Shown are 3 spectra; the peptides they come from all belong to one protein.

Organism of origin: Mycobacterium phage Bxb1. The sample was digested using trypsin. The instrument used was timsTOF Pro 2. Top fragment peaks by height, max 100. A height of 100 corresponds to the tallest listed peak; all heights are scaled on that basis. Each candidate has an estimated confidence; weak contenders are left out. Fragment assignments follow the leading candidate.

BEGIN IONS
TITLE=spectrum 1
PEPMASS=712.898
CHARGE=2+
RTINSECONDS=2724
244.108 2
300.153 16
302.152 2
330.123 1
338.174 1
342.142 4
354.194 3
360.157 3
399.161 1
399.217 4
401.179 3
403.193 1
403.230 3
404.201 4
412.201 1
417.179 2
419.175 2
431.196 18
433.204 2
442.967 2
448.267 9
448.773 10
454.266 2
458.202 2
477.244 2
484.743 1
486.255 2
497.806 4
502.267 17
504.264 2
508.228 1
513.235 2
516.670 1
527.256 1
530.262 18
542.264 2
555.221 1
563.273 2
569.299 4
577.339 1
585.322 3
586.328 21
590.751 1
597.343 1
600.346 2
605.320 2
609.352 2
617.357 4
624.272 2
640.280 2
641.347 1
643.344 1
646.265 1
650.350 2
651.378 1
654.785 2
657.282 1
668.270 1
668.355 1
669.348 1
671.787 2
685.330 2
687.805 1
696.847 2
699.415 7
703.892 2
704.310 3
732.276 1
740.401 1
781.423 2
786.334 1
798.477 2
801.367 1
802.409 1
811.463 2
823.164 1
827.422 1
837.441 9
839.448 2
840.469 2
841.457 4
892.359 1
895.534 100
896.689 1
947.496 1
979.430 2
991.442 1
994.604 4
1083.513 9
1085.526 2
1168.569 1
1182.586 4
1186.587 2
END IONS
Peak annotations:
y5+ 586.328
y6+ +I 699.415
y7+ +V 798.477
y8+ +P 895.534
y8++ 448.267
y9+ +V 994.604
y9++ 497.806
b3+ +GLE 300.153
b4+ +M 431.196
b5+ +V 530.262
y5-NH3+ 569.299
a5+ 502.267
parent-H2O++ 703.892
int. EMV 360.157
Candidate peptides:
  GLEMVPVIPISNR (very high)

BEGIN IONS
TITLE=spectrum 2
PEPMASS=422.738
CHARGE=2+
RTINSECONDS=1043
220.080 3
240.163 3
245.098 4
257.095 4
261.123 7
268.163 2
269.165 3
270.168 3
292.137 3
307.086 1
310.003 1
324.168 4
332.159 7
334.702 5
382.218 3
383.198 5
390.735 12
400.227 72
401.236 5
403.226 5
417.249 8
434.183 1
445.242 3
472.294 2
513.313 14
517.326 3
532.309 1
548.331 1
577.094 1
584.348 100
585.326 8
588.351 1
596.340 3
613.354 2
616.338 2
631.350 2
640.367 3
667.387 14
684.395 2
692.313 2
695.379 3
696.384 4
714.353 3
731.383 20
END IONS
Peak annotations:
y3+ +PQR 400.227
y4+ +I 513.313
y5+ +A 584.348
y6+ +M[+15.9949] 731.383
b2+ +LM[+15.9949] 261.123
b3+ +A 332.159
b4+ +I 445.242
y3-H2O+ 382.218
y3-NH3+ 383.198
y6-CH4SO+ 667.387
y6-NH3+ 714.353
b3-CH4SO+ 268.163
a4+ 417.249
parent-CH4SO++ 390.735
Candidate peptides:
  LM[+15.9949]AIPQR (very high)

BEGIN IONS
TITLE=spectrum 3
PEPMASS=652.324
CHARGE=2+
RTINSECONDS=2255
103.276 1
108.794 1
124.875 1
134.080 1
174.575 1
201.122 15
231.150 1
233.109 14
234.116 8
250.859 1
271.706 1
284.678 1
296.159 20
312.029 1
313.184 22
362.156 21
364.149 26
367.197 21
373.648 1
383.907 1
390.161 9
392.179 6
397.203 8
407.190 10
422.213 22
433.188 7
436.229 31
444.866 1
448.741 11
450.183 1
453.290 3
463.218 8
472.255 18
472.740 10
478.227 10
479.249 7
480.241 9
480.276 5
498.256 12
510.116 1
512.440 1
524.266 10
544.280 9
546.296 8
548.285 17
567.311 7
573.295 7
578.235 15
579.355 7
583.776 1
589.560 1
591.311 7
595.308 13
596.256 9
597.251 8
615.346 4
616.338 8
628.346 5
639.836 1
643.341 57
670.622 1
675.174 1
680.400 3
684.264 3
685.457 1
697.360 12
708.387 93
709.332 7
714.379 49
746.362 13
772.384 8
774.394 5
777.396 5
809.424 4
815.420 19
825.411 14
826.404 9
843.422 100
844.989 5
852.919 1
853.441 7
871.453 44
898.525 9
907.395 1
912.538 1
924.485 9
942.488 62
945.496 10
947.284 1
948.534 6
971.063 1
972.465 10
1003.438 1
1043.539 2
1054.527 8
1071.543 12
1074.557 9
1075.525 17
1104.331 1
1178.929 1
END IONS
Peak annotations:
y2+ +VD 233.109
y3+ +E 362.156
y4+ +A 433.188
y5+ +Y 596.256
y6+ +L 709.332
y10+ 1075.525
b5+ 524.266
b6+ +A 595.308
b7+ +L 708.387
b8+ +Y 871.453
b9+ +A 942.488
b10+ +E 1071.543
y5-H2O+ 578.235
b8-H2O+ 853.441
b9-H2O+ 924.485
a2+ 201.122
a6+ 567.311
a10+ 1043.539
int. PPT 296.159
int. YAE 364.149
int. PPTA 367.197
int. YAEV 463.218
int. PPTAL 480.276
int. PPTALY 643.341
Candidate peptides:
  VEPPTALYAEVD (very high)

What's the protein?
Portal protein (11, Q9B0B0).

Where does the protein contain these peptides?
VEPPTALYAEVD (149-160), GLEMVPVIPISNR (211-223), LMAIPQR (259-265).

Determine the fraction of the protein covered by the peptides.
32 of 488 residues covered (7%).